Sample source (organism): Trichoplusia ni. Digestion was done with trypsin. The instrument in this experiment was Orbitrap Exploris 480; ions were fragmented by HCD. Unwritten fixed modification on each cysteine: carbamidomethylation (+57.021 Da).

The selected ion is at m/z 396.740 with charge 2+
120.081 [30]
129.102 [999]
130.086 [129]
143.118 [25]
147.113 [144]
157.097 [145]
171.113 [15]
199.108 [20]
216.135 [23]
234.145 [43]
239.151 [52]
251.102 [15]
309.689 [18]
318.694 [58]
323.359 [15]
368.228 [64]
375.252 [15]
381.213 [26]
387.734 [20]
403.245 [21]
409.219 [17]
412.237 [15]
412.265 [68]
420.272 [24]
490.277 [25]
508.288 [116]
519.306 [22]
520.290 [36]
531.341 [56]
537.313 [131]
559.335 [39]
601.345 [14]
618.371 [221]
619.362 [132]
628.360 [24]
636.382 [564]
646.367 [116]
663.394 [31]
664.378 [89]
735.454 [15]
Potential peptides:
1) GVVRFSK (confidence 99%)
PTMs: none
Molecular formula: C36H61N11O9
Monoisotopic mass: 791.4654 Da
Matched intensity: 84%
Bond coverage: 6 of 6
Cleavage: one end was not made by the enzyme
Order not fixed by the main ion series: none
Ion assignments:
a(2): 129.102
y(5): 636.382
y(5)-H2O: 618.371
b(2): 157.097
y(1): 147.113
y(4): 537.313
y(1)-NH3: 130.086
b(6): 646.367
b(4): 412.265
y(6)++: 368.228
y(5)++: 318.694
a(5): 531.341
y(2): 234.145
b(5): 559.335
y(4)-NH3: 520.290
immonium F: 120.081
y(3): 381.213
internal-VRFS: 490.277
b(6)-H2O: 628.360
y(2)-H2O: 216.135
y(4)-H2O: 519.306
internal-VRF: 403.245
prec-H2O++: 387.734
y(5)-H2O++: 309.689
y(6): 735.454